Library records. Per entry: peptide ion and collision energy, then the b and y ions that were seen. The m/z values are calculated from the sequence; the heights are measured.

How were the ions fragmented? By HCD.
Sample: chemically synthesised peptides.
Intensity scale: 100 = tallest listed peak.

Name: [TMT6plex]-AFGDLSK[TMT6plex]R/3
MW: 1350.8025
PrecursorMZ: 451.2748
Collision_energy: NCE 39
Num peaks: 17
175.119 26 y1
266.692 2 y2^2
301.207 14 b1
310.208 3 y3^2
366.750 100 y4^2
424.264 1 y5^2
448.276 8 b2
452.774 3 y6^2
505.297 10 b3
526.309 9 y7^2
589.353 10 b7^2
620.324 59 b4
732.493 1 y4
733.408 3 b5
820.440 1 b6
904.541 1 y6
1051.610 1 y7

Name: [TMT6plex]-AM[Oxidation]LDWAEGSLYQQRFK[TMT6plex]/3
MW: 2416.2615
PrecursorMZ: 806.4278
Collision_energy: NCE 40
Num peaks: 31
301.207 83 b1
340.226 3 y3^2
376.276 100 y1
404.256 7 y4^2
448.243 13 b2
468.285 7 y5^2
523.344 63 y2
549.817 7 y6^2
561.327 7 b3
606.359 13 y7^2
649.875 8 y8^2
676.354 40 b4
678.385 50 y9^2
679.445 7 y3
742.907 15 y10^2
778.425 30 y11^2
807.504 12 y4
862.433 20 b5
871.465 77 y12^2
928.978 20 y13^2
933.470 13 b6
935.562 20 y5
985.520 12 y14^2
1206.566 7 b9
1211.710 13 y7
1298.742 12 y8
1355.763 40 y9
1484.806 27 y10
1555.843 30 y11
1741.922 10 y12
1856.949 5 y13

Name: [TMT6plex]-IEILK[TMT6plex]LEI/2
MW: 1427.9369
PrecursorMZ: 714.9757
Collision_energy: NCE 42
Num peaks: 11
343.254 42 b1
472.297 100 b2
528.365 45 b5^2
584.907 17 b6^2
585.381 62 b3
649.428 22 b7^2
698.465 56 b4
731.486 28 y4
844.570 24 y5
957.655 11 y6
1086.697 12 y7

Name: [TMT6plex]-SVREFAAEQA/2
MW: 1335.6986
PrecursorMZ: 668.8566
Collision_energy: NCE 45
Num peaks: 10
218.114 38 y2
317.202 67 b1
416.271 100 b2
424.745 62 b5^2
460.264 83 b6^2
495.782 67 b7^2
560.303 50 b8^2
701.414 25 b4
919.520 38 b6
990.557 21 b7

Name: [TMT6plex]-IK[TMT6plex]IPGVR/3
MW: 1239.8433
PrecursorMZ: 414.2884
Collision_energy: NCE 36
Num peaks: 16
175.119 87 y1
271.176 6 y5^2
274.187 2 y2
331.209 4 y3
343.254 17 b1
350.760 52 b2^2
407.302 62 b3^2
428.262 47 y4
449.805 22 y6^2
455.828 3 b4^2
484.339 100 b5^2
533.873 25 b6^2
541.346 13 y5
700.512 4 b2
898.604 3 y6
967.670 2 b5

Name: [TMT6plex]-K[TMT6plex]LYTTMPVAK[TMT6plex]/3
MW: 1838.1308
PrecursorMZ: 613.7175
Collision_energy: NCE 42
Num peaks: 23
294.218 23 b1^2
322.221 7 y4^2
350.760 32 b2^2
376.276 45 y1
432.291 49 b3^2
447.313 86 y2
482.815 64 b4^2
533.339 63 b5^2
546.381 37 y3
587.428 19 b1
598.859 19 b6^2
643.434 100 y4
647.386 2 b7^2
696.920 1 b8^2
700.512 10 b2
774.474 11 y5
863.576 10 b3
875.522 6 y6
964.623 8 b4
976.570 4 y7
1065.671 9 b5
1139.633 2 y8
1196.711 4 b6